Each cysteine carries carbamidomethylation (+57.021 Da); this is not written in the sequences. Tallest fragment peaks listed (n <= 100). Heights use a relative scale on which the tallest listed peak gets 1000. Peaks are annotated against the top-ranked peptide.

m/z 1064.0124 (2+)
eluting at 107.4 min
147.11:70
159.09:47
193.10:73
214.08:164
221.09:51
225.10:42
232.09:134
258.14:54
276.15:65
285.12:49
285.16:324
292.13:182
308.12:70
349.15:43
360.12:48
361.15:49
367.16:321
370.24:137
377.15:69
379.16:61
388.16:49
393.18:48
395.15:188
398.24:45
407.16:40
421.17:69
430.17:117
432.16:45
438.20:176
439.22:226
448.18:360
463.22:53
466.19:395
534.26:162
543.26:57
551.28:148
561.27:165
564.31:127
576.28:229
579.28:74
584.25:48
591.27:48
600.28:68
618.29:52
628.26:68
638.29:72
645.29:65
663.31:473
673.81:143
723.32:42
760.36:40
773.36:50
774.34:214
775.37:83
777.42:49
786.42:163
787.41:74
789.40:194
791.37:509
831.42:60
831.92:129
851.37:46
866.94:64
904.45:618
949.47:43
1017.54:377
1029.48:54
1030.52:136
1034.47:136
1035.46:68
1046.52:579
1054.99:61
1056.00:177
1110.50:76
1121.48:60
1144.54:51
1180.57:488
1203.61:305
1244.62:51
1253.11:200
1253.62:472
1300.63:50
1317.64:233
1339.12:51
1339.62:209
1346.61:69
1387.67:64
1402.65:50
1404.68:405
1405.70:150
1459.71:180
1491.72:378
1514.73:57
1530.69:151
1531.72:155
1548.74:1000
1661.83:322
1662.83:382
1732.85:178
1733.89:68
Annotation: {"y1+": 147.11, "W immonium": 159.09, "int(GY-CO)": 193.10, "b3-H2O+": 214.08, "int(GY)": 221.09, "int(SH)": 225.10, "b3+": 232.09, "y2-H2O+": 258.14, "y2+": 276.15, "int(GYA)": 292.13, "int(SGY)": 308.12, "a4+": 367.16, "b4-H2O+": 377.15, "int(SGYA)": 379.16, "int(SNW)": 388.16, "b4+": 395.15, "int(HYE)": 430.17, "a5+": 438.20, "y3+": 439.22, "b5-H2O+": 448.18, "b5+": 466.19, "a6+": 551.28, "b6-H2O+": 561.27, "y4+": 576.28, "b6+": 579.28, "b7-H2O+": 618.29, "y5-H2O+": 645.29, "y5+": 663.31, "b8+": 723.32, "y6-H2O+": 773.36, "y6-NH3+": 774.34, "y6+": 791.37, "y14++": 831.42, "y15++": 866.94, "y7+": 904.45, "y8+": 1017.54, "precursor-H2O++": 1054.99, "y9+": 1203.61, "y10-NH3+": 1300.63, "y10+": 1317.64, "y11-NH3+": 1387.67, "y11+": 1404.68, "y12+": 1491.72, "y13-NH3+": 1531.72, "y13+": 1548.74, "y14+": 1661.83, "y14+ M+1": 1662.83, "y15+": 1732.85}
Sequence: SSGYALGSSNWIIQSHYEK (99%)
Monoisotopic mass: 2126.0069 Da
Mass error: +1.6 ppm
Intensity explained: 61%
Bonds covered: 16 of 18
Taxon: Homo sapiens

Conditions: Species sampled: Homo sapiens. Conditions of this sample: strain: K562; treatment: none (nuclear proteome); extract: nuclear extract, FASP digest; method: label-free, SAX fractionation; fraction: SAX pH 5. The peptide ions were fragmented by HCD.